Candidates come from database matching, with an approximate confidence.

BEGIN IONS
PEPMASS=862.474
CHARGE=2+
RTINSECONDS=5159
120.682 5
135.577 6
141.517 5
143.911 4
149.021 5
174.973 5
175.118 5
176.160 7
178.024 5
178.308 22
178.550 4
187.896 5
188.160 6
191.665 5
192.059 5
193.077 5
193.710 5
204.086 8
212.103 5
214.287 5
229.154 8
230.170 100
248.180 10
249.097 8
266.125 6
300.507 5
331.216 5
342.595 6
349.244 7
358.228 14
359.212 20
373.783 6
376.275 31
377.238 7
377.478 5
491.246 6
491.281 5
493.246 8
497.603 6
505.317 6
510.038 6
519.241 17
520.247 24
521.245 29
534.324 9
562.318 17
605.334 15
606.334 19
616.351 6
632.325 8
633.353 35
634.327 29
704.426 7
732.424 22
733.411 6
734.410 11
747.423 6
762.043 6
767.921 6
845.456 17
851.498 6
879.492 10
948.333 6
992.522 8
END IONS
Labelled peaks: y1 +K(tmt) = 376.28, y2 +E = 505.32, y5 +PDQ = 845.46, y6 +F = 992.52, b1 +(tmt)-F = 377.24, b3 +GG = 491.28, b4 +A = 562.32, b5 +A = 633.35, b6 +V = 732.42, b7 +F = 879.49, y3-NH3 = 616.35, a1 = 349.24, a4 = 534.32, a6 = 704.43, a7 = 851.50, cleaved tag = 230.17
Best match: (tmt)-FGGAAVFPDQEK(tmt)
Assignment confidence: very strong, 99%
Mods: a TMT 6/10/11-plex tag on the N-terminus and a TMT 6/10/11-plex tag on K12 | Theoretical neutral mass: 1722.9347 Da | Explained intensity: 41% | Bonds covered: 8 of 11 | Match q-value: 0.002 | Protein's organism: Mus musculus

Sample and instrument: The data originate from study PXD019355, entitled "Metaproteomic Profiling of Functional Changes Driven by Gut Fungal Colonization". This one is from Mus musculus. Jejunal tissue lysed by bead-beating, trypsin digested, TMT 6-plex labelled, C18 nanoLC 120 min gradient, Orbitrap Fusion Lumos with MS2 and MS3 (SPS) acquisition. The sample: material: jejunal tissue. Protein digestion was performed with trypsin. Run on Orbitrap Fusion Lumos, fragmented with HCD.